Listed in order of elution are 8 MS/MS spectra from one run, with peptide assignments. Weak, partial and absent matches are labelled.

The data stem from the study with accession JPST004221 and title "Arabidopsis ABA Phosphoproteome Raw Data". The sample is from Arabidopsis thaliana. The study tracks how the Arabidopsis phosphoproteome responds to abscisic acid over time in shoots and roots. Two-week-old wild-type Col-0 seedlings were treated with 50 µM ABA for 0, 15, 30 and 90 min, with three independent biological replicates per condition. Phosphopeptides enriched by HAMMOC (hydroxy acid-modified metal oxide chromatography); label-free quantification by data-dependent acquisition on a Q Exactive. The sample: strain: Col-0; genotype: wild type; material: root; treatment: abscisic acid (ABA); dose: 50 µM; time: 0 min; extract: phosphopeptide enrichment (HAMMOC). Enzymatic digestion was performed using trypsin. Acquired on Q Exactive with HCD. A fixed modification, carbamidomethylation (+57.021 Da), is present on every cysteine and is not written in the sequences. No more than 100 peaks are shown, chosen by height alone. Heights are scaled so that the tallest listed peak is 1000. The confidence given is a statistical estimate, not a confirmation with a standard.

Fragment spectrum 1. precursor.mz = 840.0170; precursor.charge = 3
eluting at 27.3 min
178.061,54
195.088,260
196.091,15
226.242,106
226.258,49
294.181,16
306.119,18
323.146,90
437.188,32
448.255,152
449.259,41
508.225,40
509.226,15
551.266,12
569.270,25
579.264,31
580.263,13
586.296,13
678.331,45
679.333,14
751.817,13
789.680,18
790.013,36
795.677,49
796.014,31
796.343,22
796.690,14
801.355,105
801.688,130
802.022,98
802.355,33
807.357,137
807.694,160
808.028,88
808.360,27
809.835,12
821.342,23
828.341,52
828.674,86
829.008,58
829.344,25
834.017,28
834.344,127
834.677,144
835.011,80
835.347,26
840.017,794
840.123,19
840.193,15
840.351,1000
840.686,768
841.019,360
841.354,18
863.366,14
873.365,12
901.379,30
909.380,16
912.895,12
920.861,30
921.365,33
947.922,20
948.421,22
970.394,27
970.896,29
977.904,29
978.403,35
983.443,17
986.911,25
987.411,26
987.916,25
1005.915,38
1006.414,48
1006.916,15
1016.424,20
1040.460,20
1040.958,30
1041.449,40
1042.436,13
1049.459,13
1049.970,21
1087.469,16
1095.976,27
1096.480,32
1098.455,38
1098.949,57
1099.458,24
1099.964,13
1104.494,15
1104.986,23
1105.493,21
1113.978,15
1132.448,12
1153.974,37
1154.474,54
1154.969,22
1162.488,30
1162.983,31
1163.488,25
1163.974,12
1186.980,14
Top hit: GHQNAAVSENQNHDDGAASS(+79.97)PGFK
Reliability: 0.70
Lower-ranked matches: GHQNAAVSENQNHDDGAAS(+79.97)SPGFK [0.25]
Identified fragments (top candidate):
195.088	b2
196.091	b2 iso1
294.181	y2
306.119	b3-NH3
323.146	b3
437.188	b4
448.255	y4
449.259	y4 iso1
508.225	b5
509.226	b5 iso1
551.266	a6
579.264	b6
580.263	b6 iso1
678.331	b7
679.333	b7 iso1
751.817	b14^2
807.357	precursor-H3PO4^3
807.694	precursor-H3PO4^3 iso1
808.028	precursor-H3PO4^3 iso2
808.360	precursor-H3PO4^3 iso3
834.017	precursor-H2O^3
834.344	precursor-NH3^3
834.677	precursor-NH3^3 iso1
835.011	precursor-NH3^3 iso2
835.347	precursor-NH3^3 iso3
840.017	precursor^3
840.351	precursor^3 iso1
840.686	precursor^3 iso2
841.019	precursor^3 iso3
873.365	b17^2
901.379	y9
920.861	y17^2
921.365	y17^2 iso1
970.394	y18^2
970.896	y18^2 iso1
986.911	b20-H3PO4^2
987.411	b20-H3PO4^2 iso1
987.916	b20-H3PO4^2 iso2
1005.915	y19^2
1006.414	y19^2 iso1
1006.916	y19^2 iso2
1049.459	y21-H3PO4^2
1098.455	y21^2
1098.949	y21^2 iso1
1099.458	y21^2 iso2
1099.964	y21^2 iso3
1153.974	y22-NH3^2
1154.474	y22-NH3^2 iso1
1154.969	y22-NH3^2 iso2
1162.488	y22^2
1162.983	y22^2 iso1
1163.488	y22^2 iso2

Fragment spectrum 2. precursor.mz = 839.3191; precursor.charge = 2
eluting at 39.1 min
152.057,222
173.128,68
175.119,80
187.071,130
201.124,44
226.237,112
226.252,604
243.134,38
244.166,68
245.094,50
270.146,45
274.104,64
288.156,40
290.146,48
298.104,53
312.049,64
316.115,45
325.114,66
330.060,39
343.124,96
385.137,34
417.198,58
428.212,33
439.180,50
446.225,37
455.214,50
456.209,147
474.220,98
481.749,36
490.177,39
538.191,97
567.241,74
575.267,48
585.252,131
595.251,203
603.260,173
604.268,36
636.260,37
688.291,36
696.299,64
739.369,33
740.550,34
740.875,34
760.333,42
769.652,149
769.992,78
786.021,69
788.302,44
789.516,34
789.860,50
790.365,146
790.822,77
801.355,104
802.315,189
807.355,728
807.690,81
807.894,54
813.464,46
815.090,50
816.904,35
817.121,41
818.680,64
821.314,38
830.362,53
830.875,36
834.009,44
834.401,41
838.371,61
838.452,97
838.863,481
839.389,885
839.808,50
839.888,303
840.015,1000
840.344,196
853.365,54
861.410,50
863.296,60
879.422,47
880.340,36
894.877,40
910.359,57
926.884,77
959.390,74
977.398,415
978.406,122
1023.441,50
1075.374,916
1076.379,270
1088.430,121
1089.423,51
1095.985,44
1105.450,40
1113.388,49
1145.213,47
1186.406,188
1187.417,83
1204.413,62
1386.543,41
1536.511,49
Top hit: GESSLEPDS(+79.97)TPS(+79.97)SPK
Reliability: 0.65
Lower-ranked matches: GESSLEPDS(+79.97)TPSS(+79.97)PK [0.20]; GESSLEPDST(+79.97)PS(+79.97)SPK [0.10]
Identified fragments (top candidate):
187.071	b2
244.166	y2
270.146	internal SSL-H2O
274.104	b3
288.156	internal SSL
343.124	b4-H2O
417.198	internal ESSL
446.225	a5
455.214	internal LEPD
456.209	b5-H2O
474.220	b5
538.191	y9^2
575.267	a6
585.252	b6-H2O
595.251	y5
603.260	b6
604.268	b6 iso1
696.299	y6
863.296	y7
880.340	y8-H3PO4
977.398	y9-H3PO4
978.406	y9-H3PO4 iso1
1075.374	y9
1076.379	y9 iso1
1186.406	y10-H2O
1187.417	y10-H2O iso1
1204.413	y10

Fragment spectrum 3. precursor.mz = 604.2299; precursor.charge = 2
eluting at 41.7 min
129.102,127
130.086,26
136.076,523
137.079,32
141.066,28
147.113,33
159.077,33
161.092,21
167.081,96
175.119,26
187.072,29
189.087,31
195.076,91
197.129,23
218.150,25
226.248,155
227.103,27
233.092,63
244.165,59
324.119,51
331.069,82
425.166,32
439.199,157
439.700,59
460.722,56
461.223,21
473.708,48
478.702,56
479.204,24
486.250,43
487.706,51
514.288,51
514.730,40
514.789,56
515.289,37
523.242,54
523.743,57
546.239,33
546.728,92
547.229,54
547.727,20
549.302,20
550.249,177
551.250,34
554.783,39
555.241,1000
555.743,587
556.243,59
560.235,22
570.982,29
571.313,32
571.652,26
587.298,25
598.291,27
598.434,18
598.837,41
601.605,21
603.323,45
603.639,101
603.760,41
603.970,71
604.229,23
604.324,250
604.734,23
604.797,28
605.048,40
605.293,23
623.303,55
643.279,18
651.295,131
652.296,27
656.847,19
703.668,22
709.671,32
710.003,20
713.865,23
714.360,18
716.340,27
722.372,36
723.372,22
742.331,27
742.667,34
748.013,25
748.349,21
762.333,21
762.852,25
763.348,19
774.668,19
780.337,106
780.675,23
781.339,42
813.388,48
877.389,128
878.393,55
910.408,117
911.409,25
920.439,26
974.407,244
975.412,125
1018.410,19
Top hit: YS(+79.97)PETPM(+15.99)MR
Reliability: 0.99
Formula: C47H75N12O19PS2 | Explained intensity: 51%
Identified fragments:
136.076	imm. Y
137.079	imm. Y iso1
175.119	y1
227.103	internal PE
233.092	b2-H3PO4
331.069	b2
439.199	y7^2
439.700	y7^2 iso1
473.708	y8-H3PO4^2
486.250	y4-CH4SO
550.249	y4
551.250	y4 iso1
555.241	precursor-H3PO4^2
555.743	precursor-H3PO4^2 iso1
556.243	precursor-H3PO4^2 iso2
560.235	b5-H3PO4
587.298	y5-CH4SO
604.229	precursor^2
604.734	precursor^2 iso1
651.295	y5
652.296	y5 iso1
716.340	y6-CH4SO
762.333	y6-H2O
780.337	y6
781.339	y6 iso1
813.388	y7-CH4SO
877.389	y7
878.393	y7 iso1

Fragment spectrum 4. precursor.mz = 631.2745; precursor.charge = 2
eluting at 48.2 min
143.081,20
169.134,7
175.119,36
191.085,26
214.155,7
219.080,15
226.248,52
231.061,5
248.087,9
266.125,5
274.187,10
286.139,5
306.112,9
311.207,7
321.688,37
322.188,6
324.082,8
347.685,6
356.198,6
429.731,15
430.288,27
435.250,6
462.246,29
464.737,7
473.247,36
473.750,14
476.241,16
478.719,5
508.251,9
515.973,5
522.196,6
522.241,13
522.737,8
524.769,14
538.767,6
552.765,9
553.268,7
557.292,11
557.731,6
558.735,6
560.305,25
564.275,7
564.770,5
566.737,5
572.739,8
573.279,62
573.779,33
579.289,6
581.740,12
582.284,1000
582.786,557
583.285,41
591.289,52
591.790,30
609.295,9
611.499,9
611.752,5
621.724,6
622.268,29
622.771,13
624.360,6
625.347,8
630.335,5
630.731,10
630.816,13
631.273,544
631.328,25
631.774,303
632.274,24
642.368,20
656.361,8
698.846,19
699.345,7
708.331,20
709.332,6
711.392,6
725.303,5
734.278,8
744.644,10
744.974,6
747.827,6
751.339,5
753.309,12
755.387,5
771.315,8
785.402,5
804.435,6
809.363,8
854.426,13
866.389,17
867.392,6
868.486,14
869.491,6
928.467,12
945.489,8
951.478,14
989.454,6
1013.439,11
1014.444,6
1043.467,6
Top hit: SMSFS(+79.97)PDRVR
Reliability: 0.98
Formula: C49H81N16O19PS | Explained intensity: 77%
Identified fragments:
175.119	y1
191.085	a2
219.080	b2
274.187	y2
306.112	b3
321.688	y5^2
322.188	y5^2 iso1
356.198	y6-H3PO4^2
429.731	y7-H3PO4^2
430.288	y3
473.247	y8-H3PO4^2
473.750	y8-H3PO4^2 iso1
478.719	y7^2
522.241	y8^2
538.767	y9-H3PO4^2
582.284	precursor-H3PO4^2
582.786	precursor-H3PO4^2 iso1
583.285	precursor-H3PO4^2 iso2
622.268	precursor-H2O^2
622.771	precursor-H2O^2 iso1
624.360	y5-H2O
625.347	y5-NH3
631.273	precursor^2
631.774	precursor^2 iso1
632.274	precursor^2 iso2
642.368	y5
711.392	y6-H3PO4
734.278	b7-H3PO4
809.363	y6
945.489	y8-H3PO4
989.454	b9-H3PO4
1043.467	y8

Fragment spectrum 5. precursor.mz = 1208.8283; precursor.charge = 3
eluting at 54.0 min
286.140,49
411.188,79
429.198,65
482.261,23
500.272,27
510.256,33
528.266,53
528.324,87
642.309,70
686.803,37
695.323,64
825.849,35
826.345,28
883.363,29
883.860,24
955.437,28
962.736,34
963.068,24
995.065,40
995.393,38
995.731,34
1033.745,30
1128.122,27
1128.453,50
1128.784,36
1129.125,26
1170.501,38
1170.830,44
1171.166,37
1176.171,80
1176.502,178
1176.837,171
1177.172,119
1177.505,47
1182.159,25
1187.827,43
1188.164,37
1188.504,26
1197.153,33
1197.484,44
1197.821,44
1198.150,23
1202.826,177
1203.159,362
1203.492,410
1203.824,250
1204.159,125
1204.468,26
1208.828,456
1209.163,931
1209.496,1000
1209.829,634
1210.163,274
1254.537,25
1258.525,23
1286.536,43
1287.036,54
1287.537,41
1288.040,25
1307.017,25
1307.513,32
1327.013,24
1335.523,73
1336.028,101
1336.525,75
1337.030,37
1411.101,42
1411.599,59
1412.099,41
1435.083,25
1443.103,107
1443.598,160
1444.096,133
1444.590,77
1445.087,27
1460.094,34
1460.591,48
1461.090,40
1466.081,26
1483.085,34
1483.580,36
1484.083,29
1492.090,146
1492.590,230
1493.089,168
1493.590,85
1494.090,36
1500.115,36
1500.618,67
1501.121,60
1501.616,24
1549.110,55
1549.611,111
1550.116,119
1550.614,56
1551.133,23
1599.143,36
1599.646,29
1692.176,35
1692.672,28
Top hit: EIGEVNPSEGPM(+15.99)GSESQDDYDNYERDS(+79.97)PQRK
Reliability: 0.99
Formula: C144H219N42O64PS | Explained intensity: 82% | Organism: Arabidopsis thaliana
Identified fragments:
286.140	internal GEV
411.188	b4-H2O
429.198	b4
500.272	a5
510.256	b5-H2O
528.266	b5
528.324	y4
642.309	b6
686.803	y10^2
695.323	y5
825.849	y12^2
826.345	y12^2 iso1
883.363	y13^2
883.860	y13^2 iso1
955.437	b9
1128.122	y29^3
1128.453	y29^3 iso1
1128.784	y29^3 iso2
1129.125	y29^3 iso3
1176.171	precursor-H3PO4^3
1176.502	precursor-H3PO4^3 iso1
1176.837	precursor-H3PO4^3 iso2
1177.172	precursor-H3PO4^3 iso3
1202.826	precursor-H2O^3
1203.159	precursor-H2O^3 iso1
1203.492	precursor-H2O^3 iso2
1203.824	precursor-H2O^3 iso3
1208.828	precursor^3
1209.163	precursor^3 iso1
1209.496	precursor^3 iso2
1209.829	precursor^3 iso3
1286.536	y22-H3PO4^2
1287.036	y22-H3PO4^2 iso1
1287.537	y22-H3PO4^2 iso2
1288.040	y22-H3PO4^2 iso3
1307.017	y21^2
1307.513	y21^2 iso1
1327.013	y22-NH3^2
1335.523	y22^2
1336.028	y22^2 iso1
1336.525	y22^2 iso2
1337.030	y22^2 iso3
1443.103	y25-H3PO4^2
1443.598	y25-H3PO4^2 iso1
1444.096	y25-H3PO4^2 iso2
1444.590	y25-H3PO4^2 iso3
1460.094	y25-CH4SO^2
1460.591	y25-CH4SO^2 iso1
1461.090	y25-CH4SO^2 iso2
1483.085	y25-H2O^2
1483.580	y25-H2O^2 iso1
1484.083	y25-H2O^2 iso2
1492.090	y25^2
1492.590	y25^2 iso1
1493.089	y25^2 iso2
1493.590	y25^2 iso3
1549.110	y26^2
1549.611	y26^2 iso1
1550.116	y26^2 iso2
1550.614	y26^2 iso3

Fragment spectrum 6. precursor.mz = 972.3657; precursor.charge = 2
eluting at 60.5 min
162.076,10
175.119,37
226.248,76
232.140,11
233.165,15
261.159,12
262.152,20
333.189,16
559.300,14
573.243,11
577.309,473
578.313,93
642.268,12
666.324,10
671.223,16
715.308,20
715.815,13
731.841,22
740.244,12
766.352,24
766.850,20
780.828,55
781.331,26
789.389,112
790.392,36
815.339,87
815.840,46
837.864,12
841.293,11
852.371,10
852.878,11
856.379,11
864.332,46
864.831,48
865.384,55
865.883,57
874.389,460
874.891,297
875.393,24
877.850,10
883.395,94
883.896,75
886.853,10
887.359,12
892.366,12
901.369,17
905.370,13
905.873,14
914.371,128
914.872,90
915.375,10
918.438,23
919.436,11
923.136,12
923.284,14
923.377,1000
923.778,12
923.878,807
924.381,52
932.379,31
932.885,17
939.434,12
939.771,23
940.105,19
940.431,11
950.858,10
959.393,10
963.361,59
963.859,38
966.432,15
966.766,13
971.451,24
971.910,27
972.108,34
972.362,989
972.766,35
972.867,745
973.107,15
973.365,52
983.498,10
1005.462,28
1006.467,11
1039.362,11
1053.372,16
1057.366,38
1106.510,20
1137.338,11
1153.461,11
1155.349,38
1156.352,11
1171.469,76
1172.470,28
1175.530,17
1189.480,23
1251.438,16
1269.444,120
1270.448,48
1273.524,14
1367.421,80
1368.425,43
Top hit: TDS(+79.97)MRS(+79.97)TSEPDPFASR
Reliability: 0.98
Formula: C72H116N22O35P2S | Explained intensity: 72%
Identified fragments:
175.119	y1
262.152	y2
333.189	y3
559.300	y5-H2O
573.243	b5-H3PO4
577.309	y5
578.313	y5 iso1
666.324	y12-H3PO4^2
671.223	b5
715.308	y12^2
715.815	y12^2 iso1
731.841	y13-H3PO4^2
740.244	b6-H3PO4
780.828	y13^2
781.331	y13^2 iso1
789.389	y7
790.392	y7 iso1
815.339	y14-H3PO4^2
815.840	y14-H3PO4^2 iso1
841.293	b7-H3PO4
864.332	y14^2
864.831	y14^2 iso1
918.438	y8
919.436	y8 iso1
923.377	precursor-H3PO4^2
923.878	precursor-H3PO4^2 iso1
924.381	precursor-H3PO4^2 iso2
963.361	precursor-H2O^2
963.859	precursor-H2O^2 iso1
972.362	precursor^2
972.867	precursor^2 iso1
973.365	precursor^2 iso2
1005.462	y9
1006.467	y9 iso1
1057.366	b9-H3PO4
1106.510	y10
1137.338	b9-H2O
1155.349	b9
1156.352	b9 iso1
1175.530	y11-H3PO4
1269.444	b11-H3PO4
1270.448	b11-H3PO4 iso1
1273.524	y11
1367.421	b11
1368.425	b11 iso1

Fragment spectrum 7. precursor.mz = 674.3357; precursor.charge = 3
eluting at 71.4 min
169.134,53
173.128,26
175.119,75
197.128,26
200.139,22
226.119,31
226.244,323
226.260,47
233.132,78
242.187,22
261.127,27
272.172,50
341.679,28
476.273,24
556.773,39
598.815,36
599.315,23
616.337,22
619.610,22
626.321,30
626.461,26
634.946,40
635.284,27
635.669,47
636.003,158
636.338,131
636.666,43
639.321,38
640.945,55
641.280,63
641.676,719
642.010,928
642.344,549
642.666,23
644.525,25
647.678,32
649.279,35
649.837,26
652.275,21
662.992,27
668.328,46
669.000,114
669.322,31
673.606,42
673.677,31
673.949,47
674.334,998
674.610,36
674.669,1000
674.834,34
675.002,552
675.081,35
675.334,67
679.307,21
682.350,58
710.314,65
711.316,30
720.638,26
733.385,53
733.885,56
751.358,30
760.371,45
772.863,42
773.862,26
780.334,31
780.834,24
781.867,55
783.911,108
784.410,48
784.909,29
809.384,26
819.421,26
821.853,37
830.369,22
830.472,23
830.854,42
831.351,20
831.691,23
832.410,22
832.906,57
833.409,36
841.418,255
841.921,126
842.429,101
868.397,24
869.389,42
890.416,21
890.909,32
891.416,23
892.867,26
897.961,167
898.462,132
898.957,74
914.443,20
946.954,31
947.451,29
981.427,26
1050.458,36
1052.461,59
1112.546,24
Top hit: KLDTSLS(+79.97)MNLRPPPSER
Reliability: 0.90
Lower-ranked matches: KLDTS(+79.97)LSMNLRPPPSER [0.05]
Formula: C82H142N25O30PS | Explained intensity: 68%
Identified fragments (top candidate):
175.119	y1
242.187	b2
341.679	y6^2
476.273	y8^2
598.815	y10^2
599.315	y10^2 iso1
641.676	precursor-H3PO4^3
642.010	precursor-H3PO4^3 iso1
642.344	precursor-H3PO4^3 iso2
668.328	precursor-H2O^3
674.334	precursor^3
674.669	precursor^3 iso1
675.002	precursor^3 iso2
675.334	precursor^3 iso3
682.350	y6
733.385	y13-H3PO4^2
733.885	y13-H3PO4^2 iso1
783.911	y14-H3PO4^2
784.410	y14-H3PO4^2 iso1
784.909	y14-H3PO4^2 iso2
841.418	y15-H3PO4^2
841.921	y15-H3PO4^2 iso1
842.429	y15-H3PO4^2 iso2
890.416	y15^2
897.961	y16-H3PO4^2
898.462	y16-H3PO4^2 iso1
898.957	y16-H3PO4^2 iso2
946.954	y16^2
947.451	y16^2 iso1

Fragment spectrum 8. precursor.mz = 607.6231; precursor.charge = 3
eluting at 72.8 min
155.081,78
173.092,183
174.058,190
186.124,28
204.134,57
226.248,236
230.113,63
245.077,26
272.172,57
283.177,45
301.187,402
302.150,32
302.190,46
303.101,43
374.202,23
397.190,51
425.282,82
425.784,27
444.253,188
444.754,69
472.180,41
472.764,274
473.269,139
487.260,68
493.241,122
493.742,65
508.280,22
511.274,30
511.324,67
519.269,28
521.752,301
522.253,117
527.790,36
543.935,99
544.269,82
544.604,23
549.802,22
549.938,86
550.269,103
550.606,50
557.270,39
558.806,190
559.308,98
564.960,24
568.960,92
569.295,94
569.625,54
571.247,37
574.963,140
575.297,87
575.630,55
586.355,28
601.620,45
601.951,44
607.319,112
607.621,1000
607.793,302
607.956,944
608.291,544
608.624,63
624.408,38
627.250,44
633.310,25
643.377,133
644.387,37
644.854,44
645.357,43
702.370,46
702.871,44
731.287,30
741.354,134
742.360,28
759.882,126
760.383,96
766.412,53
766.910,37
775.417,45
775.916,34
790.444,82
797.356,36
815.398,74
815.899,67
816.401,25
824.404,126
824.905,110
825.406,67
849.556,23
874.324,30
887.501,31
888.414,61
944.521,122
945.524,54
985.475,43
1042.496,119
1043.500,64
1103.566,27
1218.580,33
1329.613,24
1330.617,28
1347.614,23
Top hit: (+42.01)-MEDDGKSS(+79.97)PKLPIPGK
Reliability: 0.65
Lower-ranked matches: (+42.01)-MEDDGKS(+79.97)SPKLPIPGK [0.35]
Identified fragments (top candidate):
174.058	b1
186.124	y2-H2O
204.134	y2
283.177	y3-H2O
301.187	y3
302.190	y3 iso1
303.101	b2
425.282	y8^2
425.784	y8^2 iso1
511.324	y5
549.938	y15^3
550.269	y15^3 iso1
550.606	y15^3 iso2
574.963	precursor-H3PO4^3
575.297	precursor-H3PO4^3 iso1
575.630	precursor-H3PO4^3 iso2
601.620	precursor-H2O^3
601.951	precursor-H2O^3 iso1
607.621	precursor^3
607.956	precursor^3 iso1
608.291	precursor^3 iso2
608.624	precursor^3 iso3
624.408	y6
644.854	y12^2
645.357	y12^2 iso1
702.370	y13^2
702.871	y13^2 iso1
759.882	y14^2
760.383	y14^2 iso1
775.417	y15-H3PO4^2
775.916	y15-H3PO4^2 iso1
815.398	y15-H2O^2
815.899	y15-H2O^2 iso1
816.401	y15-H2O^2 iso2
824.404	y15^2
824.905	y15^2 iso1
825.406	y15^2 iso2
849.556	y8
874.324	b8-H3PO4